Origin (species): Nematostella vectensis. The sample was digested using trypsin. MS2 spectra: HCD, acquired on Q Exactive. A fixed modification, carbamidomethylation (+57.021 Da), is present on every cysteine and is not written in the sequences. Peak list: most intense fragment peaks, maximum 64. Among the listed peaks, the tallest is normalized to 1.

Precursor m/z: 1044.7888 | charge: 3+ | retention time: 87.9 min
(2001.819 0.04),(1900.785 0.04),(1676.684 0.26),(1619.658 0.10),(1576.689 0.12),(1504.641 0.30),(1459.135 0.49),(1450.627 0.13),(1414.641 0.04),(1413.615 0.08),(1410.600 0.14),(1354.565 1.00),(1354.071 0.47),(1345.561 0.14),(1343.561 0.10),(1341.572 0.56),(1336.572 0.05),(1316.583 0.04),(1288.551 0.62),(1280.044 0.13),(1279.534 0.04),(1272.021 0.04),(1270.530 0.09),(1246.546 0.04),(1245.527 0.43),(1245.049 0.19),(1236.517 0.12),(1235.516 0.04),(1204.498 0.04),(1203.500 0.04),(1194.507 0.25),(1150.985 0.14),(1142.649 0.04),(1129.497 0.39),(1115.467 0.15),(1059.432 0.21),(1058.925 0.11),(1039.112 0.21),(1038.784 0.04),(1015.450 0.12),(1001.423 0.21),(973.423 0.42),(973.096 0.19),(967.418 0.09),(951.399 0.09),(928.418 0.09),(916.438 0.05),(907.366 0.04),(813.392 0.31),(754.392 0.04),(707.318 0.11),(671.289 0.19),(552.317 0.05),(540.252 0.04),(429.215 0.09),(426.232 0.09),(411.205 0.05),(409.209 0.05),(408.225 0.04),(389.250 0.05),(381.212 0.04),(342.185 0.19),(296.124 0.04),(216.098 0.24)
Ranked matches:
  NTPLMSTSALDTSHGDYPDNSDCTYTIR [99%]
Theoretical neutral mass: 3131.3448 Da
Matched intensity: 84%
Species: Nematostella vectensis
Observed mass: 3131.345 Da
Order taken from the database: N1-T2, P18-D19, C23-T24, T26-R28
Assignments:
b2 216.098
b3-NH3 296.124
internal PLM 342.185
y3 389.250
b4-H2O 408.225
b4-NH3 409.209
b4 426.232
internal PLMS 429.215
b5-NH3 540.252
y4 552.317
y11^2 671.289
y6 813.392
y15^2 907.366
y7 928.418
y26^3 973.096
y26^3+i 973.423
y17^2 1001.423
y8 1015.450
parent-H2O^3 1038.784
parent-NH3^3 1039.112
y18^2 1058.925
y18^2+i 1059.432
y19^2 1115.467
y9 1129.497
y20^2 1150.985
y21^2 1194.507
y22-NH3^2 1236.517
y22^2 1245.049
y23-H2O^2 1279.534
y23-NH3^2 1280.044
y23^2 1288.551
y11 1341.572
y24-NH3^2 1345.561
y24^2 1354.071
y24^2+i 1354.565
y25^2 1410.600
y26-NH3^2 1450.627
y26^2 1459.135
y12 1504.641
y13 1619.658
y14 1676.684
y16 1900.785
y17 2001.819